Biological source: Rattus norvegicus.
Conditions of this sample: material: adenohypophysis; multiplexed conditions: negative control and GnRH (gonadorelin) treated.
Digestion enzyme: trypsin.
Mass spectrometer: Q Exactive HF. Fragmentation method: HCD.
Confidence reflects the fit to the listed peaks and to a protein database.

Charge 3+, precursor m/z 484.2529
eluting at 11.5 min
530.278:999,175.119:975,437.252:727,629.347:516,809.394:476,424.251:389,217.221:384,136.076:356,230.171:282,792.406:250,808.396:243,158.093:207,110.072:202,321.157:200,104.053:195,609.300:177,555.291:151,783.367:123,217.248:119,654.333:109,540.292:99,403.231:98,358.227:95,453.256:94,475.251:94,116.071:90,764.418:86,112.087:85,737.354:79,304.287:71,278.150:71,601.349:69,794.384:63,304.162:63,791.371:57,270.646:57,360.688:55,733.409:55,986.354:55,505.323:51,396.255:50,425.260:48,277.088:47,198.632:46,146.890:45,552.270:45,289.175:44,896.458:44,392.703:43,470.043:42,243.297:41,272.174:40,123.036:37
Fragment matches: {"y1": 175.119, "y2": 304.162, "y3": 403.231, "y4": 540.292, "y4^2+": 270.646, "y5": 654.333, "y6": 783.367, "y7": 896.458, "b2": 424.251, "b3": 555.291, "b3^2+": 278.150, "y1-17": 158.093, "a2": 396.255, "imm. M": 104.053, "imm. H": 110.072, "imm. R-17": 112.087, "whole tag": 230.171}
Candidate peptides:
1. (tmt)-GHMLENHVER, probability 99%
Modified residues: a TMT 6/10/11-plex tag on the N-terminus
Chemical formula: C58[13C]4H100N19[15N]O18S
Calculated mass: 1449.7350 Da
Error: +1.3 ppm
Backbone bonds with an ion: 8 of 9
Neutral mass: 1449.737 Da
Stretches of unproven order: G1-H2